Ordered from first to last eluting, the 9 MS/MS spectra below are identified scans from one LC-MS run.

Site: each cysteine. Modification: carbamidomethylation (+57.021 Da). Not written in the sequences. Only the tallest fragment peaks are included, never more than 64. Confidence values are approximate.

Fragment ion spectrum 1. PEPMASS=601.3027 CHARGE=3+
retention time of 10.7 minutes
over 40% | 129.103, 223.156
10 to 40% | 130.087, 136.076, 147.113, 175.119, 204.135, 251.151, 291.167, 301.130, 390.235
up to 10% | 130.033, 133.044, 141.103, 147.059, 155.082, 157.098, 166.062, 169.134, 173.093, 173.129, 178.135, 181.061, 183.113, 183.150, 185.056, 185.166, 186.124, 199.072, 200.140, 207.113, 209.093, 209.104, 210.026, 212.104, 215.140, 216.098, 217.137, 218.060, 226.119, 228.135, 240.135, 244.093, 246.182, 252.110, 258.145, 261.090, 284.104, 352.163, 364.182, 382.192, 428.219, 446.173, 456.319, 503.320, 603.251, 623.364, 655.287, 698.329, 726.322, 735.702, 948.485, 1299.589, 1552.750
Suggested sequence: HIMESGAKGCEVIVSGK
ID confidence: high
Other candidates: none close
Modifications: only the fixed ones | Calculated monoisotopic mass: 1800.8862 Da | Precursor error: +0.0 ppm
Peaks accounted for:
147.113,y(1)+ +K
204.135,y(2)+ +G
291.167,y(3)+ +S
390.235,y(4)+ +V
503.320,y(5)+ +I
948.485,y(9)+
251.151,b(2)+ +HI
382.192,b(3)+ +M
655.287,b(6)+ +ESG
726.322,b(7)+ +A
1299.589,b(12)+
129.103,y(1)-H2O+
130.087,y(1)-NH3+
186.124,y(2)-H2O+
364.182,b(3)-H2O+
698.329,b(13)-NH3++
223.156,a(2)+
216.098,SGA internal
446.173,GCEV internal
133.044,imm(C(cam))

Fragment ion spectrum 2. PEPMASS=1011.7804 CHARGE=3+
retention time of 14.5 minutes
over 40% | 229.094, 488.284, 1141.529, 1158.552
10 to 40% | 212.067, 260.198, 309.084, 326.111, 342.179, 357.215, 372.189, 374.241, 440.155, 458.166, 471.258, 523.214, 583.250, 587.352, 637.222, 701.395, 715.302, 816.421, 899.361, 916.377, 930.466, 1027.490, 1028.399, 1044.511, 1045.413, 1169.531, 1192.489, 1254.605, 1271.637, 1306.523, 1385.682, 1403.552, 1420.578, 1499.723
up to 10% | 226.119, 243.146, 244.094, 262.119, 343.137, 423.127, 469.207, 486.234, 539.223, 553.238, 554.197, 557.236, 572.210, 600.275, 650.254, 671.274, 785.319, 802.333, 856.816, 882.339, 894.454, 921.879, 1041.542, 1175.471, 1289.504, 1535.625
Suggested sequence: KNENNDSNEFNNNNNINNNDNVNNIK
ID confidence: high
Other candidates: none close
Modifications: none | Calculated monoisotopic mass: 3032.3205 Da | Precursor error: -0.4 ppm
Peaks accounted for:
260.198,y(2)+ +IK
374.241,y(3)+ +N
488.284,y(4)+ +N
587.352,y(5)+ +V
701.395,y(6)+ +N
816.421,y(7)+ +D
930.466,y(8)+ +N
1044.511,y(9)+ +N
1158.552,y(10)+ +N
1271.637,y(11)+ +I
1385.682,y(12)+ +N
1499.723,y(13)+ +N
243.146,b(2)+ +KN
372.189,b(3)+ +E
486.234,b(4)+ +N
600.275,b(5)+ +N
715.302,b(6)+ +D
802.333,b(7)+ +S
916.377,b(8)+ +N
1045.413,b(9)+ +E
523.214,b(9)++
1192.489,b(10)+ +F
1306.523,b(11)+ +N
1420.578,b(12)+ +N
357.215,y(3)-NH3+
471.258,y(4)-NH3+
1027.490,y(9)-NH3+
1141.529,y(10)-NH3+
1254.605,y(11)-NH3+
226.119,b(2)-NH3+
469.207,b(4)-NH3+
583.250,b(5)-NH3+
1028.399,b(9)-NH3+
1175.471,b(10)-NH3+
1289.504,b(11)-NH3+
1403.552,b(12)-NH3+
229.094,NN internal
244.094,NE internal
262.119,FN internal
342.179,NNI internal
343.137,NNN internal
458.166,NNND internal

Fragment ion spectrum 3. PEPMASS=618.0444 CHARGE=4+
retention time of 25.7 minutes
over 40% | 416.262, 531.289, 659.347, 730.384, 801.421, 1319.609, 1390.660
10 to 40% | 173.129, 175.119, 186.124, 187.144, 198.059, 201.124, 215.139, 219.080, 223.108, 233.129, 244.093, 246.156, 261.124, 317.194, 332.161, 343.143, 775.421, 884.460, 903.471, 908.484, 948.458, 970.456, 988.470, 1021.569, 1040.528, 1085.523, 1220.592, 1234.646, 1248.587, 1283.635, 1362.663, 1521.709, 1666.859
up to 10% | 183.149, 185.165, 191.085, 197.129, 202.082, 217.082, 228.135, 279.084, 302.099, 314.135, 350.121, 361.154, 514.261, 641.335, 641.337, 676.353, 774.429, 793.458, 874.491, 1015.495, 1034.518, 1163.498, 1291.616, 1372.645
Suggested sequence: VKADRDESSPYAAMM(+15.99)AAQDVAAR
ID confidence: high
Other candidates: none close
Modifications: oxidation on M15 | Calculated monoisotopic mass: 2468.1424 Da | Precursor error: +2.5 ppm
Peaks accounted for:
175.119,y(1)+ +R
246.156,y(2)+ +A
317.194,y(3)+ +A
416.262,y(4)+ +V
531.289,y(5)+ +D
659.347,y(6)+ +Q
730.384,y(7)+ +A
801.421,y(8)+ +A
948.458,y(9)+ +M(+15.99)
988.470,b(9)+
1085.523,b(10)+ +P
1248.587,b(11)+ +Y
1390.660,b(13)+ +AA
1521.709,b(14)+ +M
514.261,y(5)-NH3+
641.337,y(6)-H2O+
884.460,y(9)-CH4SO+
1015.495,y(10)-CH4SO+
970.456,b(9)-H2O+
1372.645,b(13)-H2O+
1220.592,a(11)+
1362.663,a(13)+
191.085,M(+15.99)A-CO internal
217.082,ES internal
219.080,M(+15.99)A internal
233.129,PY-CO internal
244.093,QD internal
261.124,PY internal
279.084,MM(+15.99) internal
332.161,PYA internal
350.121,AMM(+15.99) internal

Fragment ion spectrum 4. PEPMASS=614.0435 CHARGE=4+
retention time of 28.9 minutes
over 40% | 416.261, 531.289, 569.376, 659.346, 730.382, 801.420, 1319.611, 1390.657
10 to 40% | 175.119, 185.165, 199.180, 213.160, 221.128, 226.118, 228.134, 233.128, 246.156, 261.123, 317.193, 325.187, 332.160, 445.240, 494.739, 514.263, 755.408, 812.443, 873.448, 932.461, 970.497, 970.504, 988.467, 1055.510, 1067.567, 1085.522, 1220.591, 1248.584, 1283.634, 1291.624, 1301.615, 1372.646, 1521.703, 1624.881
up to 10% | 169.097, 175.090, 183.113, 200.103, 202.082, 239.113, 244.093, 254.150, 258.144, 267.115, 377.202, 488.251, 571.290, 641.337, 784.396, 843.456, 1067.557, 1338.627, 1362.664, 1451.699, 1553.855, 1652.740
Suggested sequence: VKADRDESSPYAAMMAAQDVAAR
ID confidence: high
Other candidates: none close
Modifications: none | Calculated monoisotopic mass: 2452.1475 Da | Precursor error: -1.1 ppm
Peaks accounted for:
175.119,y(1)+ +R
246.156,y(2)+ +A
317.193,y(3)+ +A
416.261,y(4)+ +V
531.289,y(5)+ +D
659.346,y(6)+ +Q
730.382,y(7)+ +A
801.420,y(8)+ +A
932.461,y(9)+ +M
988.467,b(9)+
494.739,b(9)++
1085.522,b(10)+ +P
1248.584,b(11)+ +Y
1319.611,b(12)+ +A
1390.657,b(13)+ +A
1521.703,b(14)+ +M
1652.740,b(15)+ +M
514.263,y(5)-NH3+
641.337,y(6)-H2O+
784.396,y(8)-NH3+
1301.615,b(12)-H2O+
1372.646,b(13)-H2O+
1220.591,a(11)+
1291.624,a(12)+
1362.664,a(13)+
200.103,AQ internal
233.128,PY-CO internal
244.093,QD internal
261.123,PY internal
332.160,PYA internal

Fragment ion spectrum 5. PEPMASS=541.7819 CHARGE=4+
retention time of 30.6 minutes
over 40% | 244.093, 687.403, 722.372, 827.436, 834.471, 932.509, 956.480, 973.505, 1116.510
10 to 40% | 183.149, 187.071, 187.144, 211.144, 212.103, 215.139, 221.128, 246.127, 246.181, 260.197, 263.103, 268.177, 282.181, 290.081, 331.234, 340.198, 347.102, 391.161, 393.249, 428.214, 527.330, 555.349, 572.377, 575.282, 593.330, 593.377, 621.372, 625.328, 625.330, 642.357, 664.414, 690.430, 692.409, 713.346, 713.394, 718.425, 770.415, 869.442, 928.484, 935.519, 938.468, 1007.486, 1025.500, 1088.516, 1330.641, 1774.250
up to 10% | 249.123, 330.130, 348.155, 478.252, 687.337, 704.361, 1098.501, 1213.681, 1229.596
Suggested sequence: KRIEDAGGECLTFDQLALK
ID confidence: high
Other candidates: none close
Modifications: only the fixed ones | Calculated monoisotopic mass: 2163.0994 Da | Precursor error: -0.4 ppm
Peaks accounted for:
260.197,y(2)+ +LK
331.234,y(3)+ +A
572.377,y(5)+ +QL
687.403,y(6)+ +D
834.471,y(7)+ +F
935.519,y(8)+ +T
527.330,b(4)+
642.357,b(5)+ +D
713.394,b(6)+ +A
770.415,b(7)+ +G
827.436,b(8)+ +G
956.480,b(9)+ +E
1116.510,b(10)+ +C
1229.596,b(11)+ +L
1330.641,b(12)+ +T
555.349,y(5)-NH3+
268.177,b(2)-NH3+
625.330,b(5)-NH3+
938.468,b(9)-H2O+
1098.501,b(10)-H2O+
928.484,a(9)+
1088.516,a(10)+
187.071,DA internal
187.144,LT-CO internal
215.139,LT internal
221.128,TF-CO internal
244.093,DQ internal
249.123,TF internal
263.103,FD internal
290.081,EC internal
347.102,GEC internal
391.161,FDQ internal
428.214,DQLA internal

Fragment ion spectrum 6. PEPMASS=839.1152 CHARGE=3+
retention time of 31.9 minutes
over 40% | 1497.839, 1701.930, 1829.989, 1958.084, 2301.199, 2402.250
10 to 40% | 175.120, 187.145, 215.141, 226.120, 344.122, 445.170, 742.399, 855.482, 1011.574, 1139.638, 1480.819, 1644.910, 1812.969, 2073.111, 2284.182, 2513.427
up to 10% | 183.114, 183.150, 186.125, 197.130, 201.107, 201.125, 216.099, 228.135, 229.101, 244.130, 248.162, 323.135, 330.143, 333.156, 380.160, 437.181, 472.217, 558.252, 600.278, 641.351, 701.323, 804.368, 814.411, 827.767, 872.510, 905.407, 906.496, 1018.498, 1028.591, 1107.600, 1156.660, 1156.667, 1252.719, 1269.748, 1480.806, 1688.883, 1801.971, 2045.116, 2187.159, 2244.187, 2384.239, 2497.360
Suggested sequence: ITGGNDKQGFPMIQGVLTNNRVR
ID confidence: high
Other candidates: none close
Modifications: none | Calculated monoisotopic mass: 2514.3125 Da | Precursor error: +4.5 ppm
Peaks accounted for:
175.120,y(1)+ +R
872.510,y(7)+
1156.660,y(10)+ +QGV
1269.748,y(11)+ +I
1497.839,y(13)+ +PM
1644.910,y(14)+ +F
1701.930,y(15)+ +G
1829.989,y(16)+ +Q
1958.084,y(17)+ +K
2073.111,y(18)+ +D
2187.159,y(19)+ +N
2244.187,y(20)+ +G
2301.199,y(21)+ +G
2402.250,y(22)+ +T
215.141,b(2)+ +IT
558.252,b(6)+
814.411,b(8)+ +KQ
1018.498,b(10)+ +GF
641.351,y(5)-NH3+
742.399,y(6)-NH3+
855.482,y(7)-NH3+
1011.574,y(9)-NH3+
1139.638,y(10)-NH3+
1252.719,y(11)-NH3+
1480.806,y(13)-NH3+
1812.969,y(16)-NH3+
906.496,y(16)-H2O++
2284.182,y(21)-NH3+
2384.239,y(22)-H2O+
197.130,b(2)-H2O+
187.145,a(2)+
201.107,PM-CO internal
216.099,TN internal
229.101,PM internal
244.130,DK internal
330.143,TNN internal
333.156,QGF internal
344.122,GGND internal

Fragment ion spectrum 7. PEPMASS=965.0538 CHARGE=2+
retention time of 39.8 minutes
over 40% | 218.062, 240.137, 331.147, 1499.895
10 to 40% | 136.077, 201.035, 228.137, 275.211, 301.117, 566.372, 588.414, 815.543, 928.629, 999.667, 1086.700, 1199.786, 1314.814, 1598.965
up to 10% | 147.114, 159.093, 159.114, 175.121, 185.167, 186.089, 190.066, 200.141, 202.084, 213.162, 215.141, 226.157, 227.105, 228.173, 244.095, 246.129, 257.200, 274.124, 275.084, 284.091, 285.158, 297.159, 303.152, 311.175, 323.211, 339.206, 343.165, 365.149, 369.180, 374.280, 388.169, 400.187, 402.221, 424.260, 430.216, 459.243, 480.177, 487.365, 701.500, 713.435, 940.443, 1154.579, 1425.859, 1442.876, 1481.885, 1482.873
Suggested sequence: GCIVGQDLSALNLTLVKK
ID confidence: fairly high
Other candidates: none close
Modifications: only the fixed ones | Calculated monoisotopic mass: 1928.0765 Da | Precursor error: +8.6 ppm
Peaks accounted for:
147.114,y(1)+ +K
275.211,y(2)+ +K
374.280,y(3)+ +V
487.365,y(4)+ +L
588.414,y(5)+ +T
701.500,y(6)+ +L
815.543,y(7)+ +N
928.629,y(8)+ +L
999.667,y(9)+ +A
1086.700,y(10)+ +S
1199.786,y(11)+ +L
1314.814,y(12)+ +D
1442.876,y(13)+ +Q
1499.895,y(14)+ +G
1598.965,y(15)+ +V
218.062,b(2)+ +GC
331.147,b(3)+ +I
430.216,b(4)+ +V
257.200,y(2)-H2O+
1425.859,y(13)-NH3+
1481.885,y(14)-H2O+
1482.873,y(14)-NH3+
190.066,a(2)+
303.152,a(3)+
402.221,a(4)+
185.167,IV-CO internal
186.089,GQ internal
200.141,LN-CO internal
213.162,IV internal
215.141,LT internal
228.137,LN internal
228.173,VK internal
244.095,QD internal
246.129,CI-CO internal
274.124,CI internal
285.158,VGQ internal
301.117,GQD internal
400.187,VGQD internal

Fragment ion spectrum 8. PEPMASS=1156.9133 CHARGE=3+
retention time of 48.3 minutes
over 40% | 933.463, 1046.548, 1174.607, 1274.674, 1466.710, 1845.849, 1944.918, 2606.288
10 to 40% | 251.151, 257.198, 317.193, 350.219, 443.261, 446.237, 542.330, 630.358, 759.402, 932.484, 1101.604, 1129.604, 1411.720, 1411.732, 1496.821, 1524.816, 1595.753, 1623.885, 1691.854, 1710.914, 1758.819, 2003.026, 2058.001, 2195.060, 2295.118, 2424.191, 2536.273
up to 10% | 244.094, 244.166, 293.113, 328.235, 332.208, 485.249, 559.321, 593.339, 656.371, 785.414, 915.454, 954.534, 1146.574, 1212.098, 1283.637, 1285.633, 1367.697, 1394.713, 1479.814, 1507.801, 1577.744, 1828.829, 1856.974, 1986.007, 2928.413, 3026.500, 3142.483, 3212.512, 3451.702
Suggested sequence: KKADVNEFSGVVHLVSYEYEQISSEALEAAR
ID confidence: high
Other candidates: none close
Modifications: none | Calculated monoisotopic mass: 3467.7209 Da | Precursor error: -0.8 ppm
Peaks accounted for:
317.193,y(3)+ +AAR
446.237,y(4)+ +E
559.321,y(5)+ +L
630.358,y(6)+ +A
759.402,y(7)+ +E
933.463,y(9)+ +SS
1046.548,y(10)+ +I
1174.607,y(11)+ +Q
1466.710,y(13)+ +YE
1595.753,y(14)+ +E
1758.819,y(15)+ +Y
1845.849,y(16)+ +S
1944.918,y(17)+ +V
2058.001,y(18)+ +L
2195.060,y(19)+ +H
3026.500,y(27)+
257.198,b(2)+ +KK
328.235,b(3)+ +A
443.261,b(4)+ +D
542.330,b(5)+ +V
656.371,b(6)+ +N
785.414,b(7)+ +E
932.484,b(8)+ +F
1274.674,b(12)+
1411.732,b(13)+ +H
1524.816,b(14)+ +L
1623.885,b(15)+ +V
1710.914,b(16)+ +S
2003.026,b(18)+ +YE
2295.118,b(20)+ +YE
1212.098,b(21)++ +Q
2536.273,b(22)+ +I
1285.633,y(12)-H2O+
1577.744,y(14)-H2O+
1828.829,y(16)-NH3+
915.454,b(8)-NH3+
1394.713,b(13)-NH3+
1507.801,b(14)-NH3+
1986.007,b(18)-NH3+
2606.288,b(23)-NH3+
1496.821,a(14)+
244.094,NE internal
251.151,HL internal
293.113,YE internal
350.219,VHL internal

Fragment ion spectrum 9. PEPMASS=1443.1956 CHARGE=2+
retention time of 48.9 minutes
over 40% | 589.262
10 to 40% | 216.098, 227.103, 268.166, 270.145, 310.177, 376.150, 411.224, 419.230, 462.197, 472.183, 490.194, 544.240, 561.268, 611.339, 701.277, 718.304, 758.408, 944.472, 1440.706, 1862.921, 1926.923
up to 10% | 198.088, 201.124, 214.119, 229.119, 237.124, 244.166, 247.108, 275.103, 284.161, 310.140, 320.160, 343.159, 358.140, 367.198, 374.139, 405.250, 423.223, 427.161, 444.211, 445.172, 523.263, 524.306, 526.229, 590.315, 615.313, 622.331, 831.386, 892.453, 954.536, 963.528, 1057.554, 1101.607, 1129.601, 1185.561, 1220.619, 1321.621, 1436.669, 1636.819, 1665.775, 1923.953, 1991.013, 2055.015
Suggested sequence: (-17.03)-QYTNVEIKPEM(+15.99)IGYYLGEFSITYK
ID confidence: high
Other candidates: none close
Modifications: cyclisation to pyroglutamate on the N-terminus and oxidation on M11 | Calculated monoisotopic mass: 2884.3881 Da | Precursor error: -4.0 ppm
Peaks accounted for:
310.177,y(2)+ +YK
411.224,y(3)+ +T
524.306,y(4)+ +I
611.339,y(5)+ +S
758.408,y(6)+ +F
944.472,y(8)+ +GE
1057.554,y(9)+ +L
1220.619,y(10)+ +Y
1440.706,y(12)+ +GY
1926.923,y(16)+
2055.015,y(17)+ +K
275.103,b(2)+ +(-17.03)-QY
376.150,b(3)+ +T
490.194,b(4)+ +N
589.262,b(5)+ +V
718.304,b(6)+ +E
831.386,b(7)+ +I
1665.775,b(14)+
1636.819,y(14)-CH4SO+
1862.921,y(16)-CH4SO+
1991.013,y(17)-CH4SO+
358.140,b(3)-H2O+
472.183,b(4)-H2O+
701.277,b(6)-NH3+
247.108,a(2)+
462.197,a(4)+
561.268,a(5)+
198.088,TN-H2O internal
201.124,SI internal
214.119,NV internal
216.098,TN internal
227.103,PE internal
229.119,VE internal
343.159,NVE internal
374.139,PEM(+15.99) internal
444.211,TNVE internal
544.240,PEM(+15.99)IG internal

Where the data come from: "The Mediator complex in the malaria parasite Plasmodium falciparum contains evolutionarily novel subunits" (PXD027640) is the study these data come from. The origin of the sample is Plasmodium falciparum 3D7. Co-immunoprecipitation of HA-tagged PfMed31 from P. falciparum 3D7 parasites; bound proteins analysed by LC-MS/MS on a Q Exactive. Experimental condition: strain: 3D7; genotype: PfMed31 HA-tagged; treatment: bait: PfMed31-HA. Peptides were generated by digestion with trypsin. Instrument of acquisition: Q Exactive.